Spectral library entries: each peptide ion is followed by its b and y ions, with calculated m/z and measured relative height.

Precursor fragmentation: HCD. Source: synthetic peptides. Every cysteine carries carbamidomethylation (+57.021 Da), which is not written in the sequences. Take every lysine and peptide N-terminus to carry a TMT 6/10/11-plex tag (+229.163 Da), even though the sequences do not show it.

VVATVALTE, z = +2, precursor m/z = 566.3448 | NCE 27
148.060 = 80 "y1"
249.108 = 380 "y2"
362.192 = 20 "y3"
499.344 = 20 "b3"
600.392 = 150 "b4"
699.460 = 330 "b5"
770.497 = 1000 "b6"
883.581 = 460 "b7"
984.629 = 30 "b8"

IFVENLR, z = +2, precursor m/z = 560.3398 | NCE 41
175.119 = 1000 "y1"
288.203 = 170 "y2"
343.254 = 620 "b1"
402.246 = 430 "y3"
490.323 = 900 "b2"
531.289 = 110 "y4"
589.391 = 610 "b3"
630.357 = 150 "y5"
718.434 = 690 "b4"
777.425 = 530 "y6"
832.477 = 410 "b5"

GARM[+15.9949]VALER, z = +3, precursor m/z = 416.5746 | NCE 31
175.119 = 910 "y1"
244.645 = 10 "y4^2+"
257.669 = 440 "b3^2+"
287.192 = 30 "b1"
304.162 = 90 "y2"
331.186 = 40 "b4^2+"
358.229 = 110 "b2"
380.720 = 30 "b5^2+"
417.246 = 1000 "y3"
472.781 = 120 "b7^2+"
488.283 = 650 "y4"
537.302 = 220 "b8^2+"
587.351 = 330 "y5"

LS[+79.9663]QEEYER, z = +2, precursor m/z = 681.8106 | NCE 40
175.119 = 1000 "y1"
304.162 = 100 "y2"
343.254 = 330 "b1"
467.225 = 370 "y3"
596.267 = 210 "y4"
725.310 = 100 "y5"
767.354 = 50 "b4"
853.369 = 100 "y6"
896.396 = 60 "b5"

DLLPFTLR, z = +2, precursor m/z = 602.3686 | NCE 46
175.119 = 600 "y1"
288.203 = 80 "y2"
345.197 = 810 "b1"
389.251 = 60 "y3"
458.281 = 840 "b2"
536.319 = 30 "y4"
571.365 = 1000 "b3"
633.372 = 200 "y5"
668.418 = 70 "b4"
746.456 = 50 "y6"
815.486 = 110 "b5"
859.540 = 260 "y7"
916.534 = 20 "b6"

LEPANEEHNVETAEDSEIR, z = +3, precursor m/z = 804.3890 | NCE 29
175.119 = 60 "y1"
288.203 = 160 "y2"
472.297 = 140 "b2"
504.278 = 230 "y4"
575.291 = 720 "b8^2+"
619.305 = 50 "y5"
632.312 = 1000 "b9^2+"
681.846 = 670 "b10^2+"
700.326 = 330 "y12^2+"
746.367 = 380 "b11^2+"
748.347 = 100 "y6"
754.430 = 60 "b5"
764.847 = 100 "y13^2+"
796.891 = 60 "b12^2+"
819.384 = 140 "y7"
883.472 = 210 "b6"
896.931 = 50 "b14^2+"
920.432 = 250 "y8"
954.445 = 150 "b15^2+"
970.435 = 60 "y17^2+"
1012.515 = 400 "b7"
1049.475 = 510 "y9"
1062.482 = 170 "b17^2+"
1148.543 = 380 "y10"
1149.574 = 170 "b8"
1262.586 = 310 "y11"
1263.617 = 200 "b9"

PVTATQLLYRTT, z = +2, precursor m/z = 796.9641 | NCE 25
377.214 = 130 "y3"
426.291 = 530 "b2"
527.339 = 430 "b3"
540.278 = 150 "y4"
598.376 = 240 "b4"
686.911 = 1000 "b10^2+"
699.424 = 90 "b5"
737.435 = 900 "b11^2+"
827.482 = 280 "b6"
894.504 = 120 "y7"
940.567 = 270 "b7"
995.552 = 210 "y8"
1053.651 = 280 "b8"
1066.589 = 170 "y9"
1167.637 = 290 "y10"
1266.705 = 110 "y11"

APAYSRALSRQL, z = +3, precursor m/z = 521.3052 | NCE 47
132.102 = 150 "y1"
260.160 = 20 "y2"
301.207 = 1000 "b1"
398.260 = 180 "b2"
416.262 = 20 "y3"
422.262 = 20 "y7^2+"
438.250 = 210 "b6^2+"
469.297 = 950 "b3"
473.769 = 100 "b7^2+"
503.294 = 260 "y4"
530.311 = 90 "b8^2+"
573.827 = 120 "b9^2+"
582.828 = 180 "y10^2+"
616.378 = 140 "y5"
631.354 = 120 "y11^2+"
632.361 = 310 "b4"
651.878 = 30 "b10^2+"
687.415 = 260 "y6"
719.393 = 70 "b5"

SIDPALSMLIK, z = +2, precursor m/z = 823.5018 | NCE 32
317.202 = 100 "b1"
376.276 = 240 "y1"
430.286 = 90 "b2"
489.360 = 90 "y2"
545.313 = 1000 "b3"
602.444 = 70 "y3"
642.366 = 10 "b4"
713.403 = 50 "b5"
733.484 = 50 "y4"
820.516 = 110 "y5"
826.487 = 60 "b6"
913.519 = 40 "b7"
933.600 = 50 "y6"
1004.638 = 20 "y7"
1044.560 = 40 "b8"
1101.690 = 600 "y8"
1157.644 = 70 "b9"
1216.717 = 70 "y9"
1270.728 = 70 "b10"
1329.801 = 30 "y10"